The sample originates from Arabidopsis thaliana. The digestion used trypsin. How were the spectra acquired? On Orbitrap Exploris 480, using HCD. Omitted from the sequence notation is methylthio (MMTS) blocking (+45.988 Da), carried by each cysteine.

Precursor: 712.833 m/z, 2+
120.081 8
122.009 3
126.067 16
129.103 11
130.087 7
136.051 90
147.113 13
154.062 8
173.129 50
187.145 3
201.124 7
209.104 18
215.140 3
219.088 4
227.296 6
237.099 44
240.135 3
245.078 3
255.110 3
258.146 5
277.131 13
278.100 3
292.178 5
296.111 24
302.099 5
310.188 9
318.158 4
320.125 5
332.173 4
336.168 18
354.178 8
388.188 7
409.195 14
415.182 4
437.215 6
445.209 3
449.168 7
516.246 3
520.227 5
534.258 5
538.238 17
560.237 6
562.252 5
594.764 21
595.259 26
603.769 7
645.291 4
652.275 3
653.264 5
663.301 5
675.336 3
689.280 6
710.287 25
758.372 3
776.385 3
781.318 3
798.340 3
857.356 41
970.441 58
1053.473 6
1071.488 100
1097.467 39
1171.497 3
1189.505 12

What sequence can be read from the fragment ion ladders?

The 2+ precursor at m/z 712.833 corresponds to a neutral mass of 1423.651 Da.

y ions read from the C-terminal end; the starting point is water plus a proton (19.018):
y1 147.113: +128.095 = K
y2 296.111: +148.998 = C(+45.99)
y3 409.195: +113.084 = L/I
y4 538.238: +129.043 = E
y5 653.264: +115.026 = D
y6 710.287: +57.023 = G
y7 857.356: +147.069 = F
y8 970.441: +113.085 = L/I
y9 1071.488: +101.047 = T
MH+ minus the last y ion: 353.17 = a stretch that the mass alone does not identify

The b ladder begins at 1.007 (a proton) and is read from the N-terminus:
b2 201.124: +200.117 = a gap that may be L/I + S, or T + V (this step gives no order)
b3 354.178: +153.054 = H(+15.99)

These singly charged ions give only part of the sequence: (200.117 Da)H(ox)TLFGDELCK. L is written for L/I.

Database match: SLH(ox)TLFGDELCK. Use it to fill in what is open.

- SL: calculated 200.116, observed 200.117
Calculated mass 1423.648 Da; observed 1423.651 Da.

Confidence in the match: fairly confident, 90%
Ions assigned:
m/z 147.113: y1
m/z 296.111: y2
m/z 409.195: y3
m/z 538.238: y4
m/z 653.264: y5
m/z 710.287: y6
m/z 857.356: y7
m/z 970.441: y8
m/z 1071.488: y9
m/z 201.124: b2
m/z 354.178: b3
m/z 129.103: y1-H2O
m/z 130.087: y1-NH3
m/z 278.100: y2-H2O
m/z 520.227: y4-H2O
m/z 1053.473: y9-H2O
m/z 603.769: y10-H2O++
m/z 336.168: b3-H2O
m/z 437.215: b4-H2O
m/z 173.129: a2
m/z 187.145: internal TL-CO
m/z 215.140: internal TL
m/z 237.099: internal H(ox)T-H2O
m/z 245.078: internal DE
m/z 255.110: internal H(ox)T
m/z 302.099: internal GDE
m/z 320.125: internal FGD
m/z 415.182: internal GDEL
m/z 449.168: internal FGDE
m/z 120.081: F immonium